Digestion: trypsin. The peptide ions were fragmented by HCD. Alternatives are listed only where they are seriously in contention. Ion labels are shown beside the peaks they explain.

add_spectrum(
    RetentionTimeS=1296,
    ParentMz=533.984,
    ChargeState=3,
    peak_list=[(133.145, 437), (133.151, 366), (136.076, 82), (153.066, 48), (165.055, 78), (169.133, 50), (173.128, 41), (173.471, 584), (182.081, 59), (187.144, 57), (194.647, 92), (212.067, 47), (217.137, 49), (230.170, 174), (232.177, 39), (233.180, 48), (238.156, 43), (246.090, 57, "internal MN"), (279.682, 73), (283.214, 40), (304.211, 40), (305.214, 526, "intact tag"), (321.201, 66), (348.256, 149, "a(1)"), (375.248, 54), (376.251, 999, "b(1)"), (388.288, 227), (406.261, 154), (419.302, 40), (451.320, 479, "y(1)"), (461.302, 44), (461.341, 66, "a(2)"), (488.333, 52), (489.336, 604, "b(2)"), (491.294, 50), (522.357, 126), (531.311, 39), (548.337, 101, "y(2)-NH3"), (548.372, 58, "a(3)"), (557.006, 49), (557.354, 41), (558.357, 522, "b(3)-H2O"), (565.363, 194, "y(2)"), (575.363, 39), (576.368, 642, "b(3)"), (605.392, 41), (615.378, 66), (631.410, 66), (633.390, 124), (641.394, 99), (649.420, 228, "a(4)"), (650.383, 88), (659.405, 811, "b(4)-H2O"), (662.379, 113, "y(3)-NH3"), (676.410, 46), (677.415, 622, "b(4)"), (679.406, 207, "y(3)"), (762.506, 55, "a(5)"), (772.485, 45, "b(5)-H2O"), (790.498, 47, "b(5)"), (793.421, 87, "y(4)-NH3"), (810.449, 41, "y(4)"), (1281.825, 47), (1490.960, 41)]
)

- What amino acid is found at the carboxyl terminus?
  Lysine (K).

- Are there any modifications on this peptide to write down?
  Yes, the peptide has an iTRAQ 8-plex tag on the N-terminus and an iTRAQ 8-plex tag on K9.

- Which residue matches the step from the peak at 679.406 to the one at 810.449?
  Here the gap is 131.043, a match for methionine (M) with its residue mass of 131.040.

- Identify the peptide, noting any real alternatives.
  * (itraq8)-ALSTIMNNK(itraq8), 0.99

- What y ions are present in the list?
  y1, y2, y3 and y4.

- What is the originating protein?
  Cytochrome B pre-mRNA-processing protein 6 (CBP6, P07253), residues 107 to 115.

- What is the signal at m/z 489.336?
  m/z 489.336 is identified as b(2), representing the first 2 residues (AL), charge 1+.